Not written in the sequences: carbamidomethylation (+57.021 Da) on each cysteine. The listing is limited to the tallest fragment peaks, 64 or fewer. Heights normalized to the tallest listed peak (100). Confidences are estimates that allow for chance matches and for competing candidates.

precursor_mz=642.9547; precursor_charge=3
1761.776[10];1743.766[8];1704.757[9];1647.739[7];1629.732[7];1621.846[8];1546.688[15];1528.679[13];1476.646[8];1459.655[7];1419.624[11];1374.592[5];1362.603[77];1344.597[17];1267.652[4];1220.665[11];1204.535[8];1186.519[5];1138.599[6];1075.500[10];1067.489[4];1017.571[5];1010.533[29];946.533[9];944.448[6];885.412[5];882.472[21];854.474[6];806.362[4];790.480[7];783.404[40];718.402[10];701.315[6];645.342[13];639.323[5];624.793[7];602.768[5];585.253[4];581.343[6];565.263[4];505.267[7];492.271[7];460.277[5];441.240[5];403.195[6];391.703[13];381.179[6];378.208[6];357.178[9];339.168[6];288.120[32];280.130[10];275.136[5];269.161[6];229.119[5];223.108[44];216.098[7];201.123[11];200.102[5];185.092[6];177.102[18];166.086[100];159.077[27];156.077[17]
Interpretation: SAEMKERKDGDDPSTGGF
Confidence: very strong
Modifications: none; Formula: C78H123N23O32S; Precursor mass error: -0.1 ppm; Explained intensity: 50%; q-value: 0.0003; From protein: NUC153 domain-containing protein (CELE_K07F5.14, Q21298); Position in protein: 274-291; Taxon: Caenorhabditis elegans; Stretches of unproven order: S1-A2, M4-D12
Peak labels:
1761.776[10] b17+;1743.766[8] b17-H2O+;1704.757[9] b16+;1647.739[7] b15+;1629.732[7] b15-H2O+;1621.846[8] n/a;1546.688[15] b14+;1528.679[13] b14-H2O+;1476.646[8] n/a;1459.655[7] b13+;1419.624[11] n/a;1374.592[5] n/a;1362.603[77] b12+;1344.597[17] b12-H2O+;1267.652[4] n/a;1220.665[11] n/a;1204.535[8] n/a;1186.519[5] n/a;1138.599[6] n/a;1075.500[10] n/a;1067.489[4] n/a;1017.571[5] n/a;1010.533[29] n/a;946.533[9] n/a;944.448[6] n/a;885.412[5] n/a;882.472[21] n/a;854.474[6] n/a;806.362[4] n/a;790.480[7] n/a;783.404[40] n/a;718.402[10] n/a;701.315[6] n/a;645.342[13] n/a;639.323[5] n/a;624.793[7] n/a;602.768[5] n/a;585.253[4] n/a;581.343[6] n/a;565.263[4] y6+;505.267[7] n/a;492.271[7] n/a;460.277[5] n/a;441.240[5] n/a;403.195[6] n/a;391.703[13] n/a;381.179[6] y4+;378.208[6] n/a;357.178[9] n/a;339.168[6] n/a;288.120[32] b3+;280.130[10] y3+;275.136[5] n/a;269.161[6] n/a;229.119[5] n/a;223.108[44] y2+;216.098[7] int. TGG;201.123[11] n/a;200.102[5] n/a;185.092[6] int. PS;177.102[18] n/a;166.086[100] y1+;159.077[27] b2+;156.077[17] n/a

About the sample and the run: The analysed material came from Caenorhabditis elegans. Sample conditions: strain: syp-4::ha(ie29); gfp::cosa-1(meIs8); genotype: HA-tagged SYP-4, GFP-tagged COSA-1; material: meiotic nuclei from germline; time: young adult (48 hours after L1); medium: peptone-enriched nematode growth medium with E. coli OP50; treatment: bait: anti-HA antibody (SYP-4::HA); extract: anti-HA immunoprecipitation, in-gel digestion. The digestion used chymotrypsin.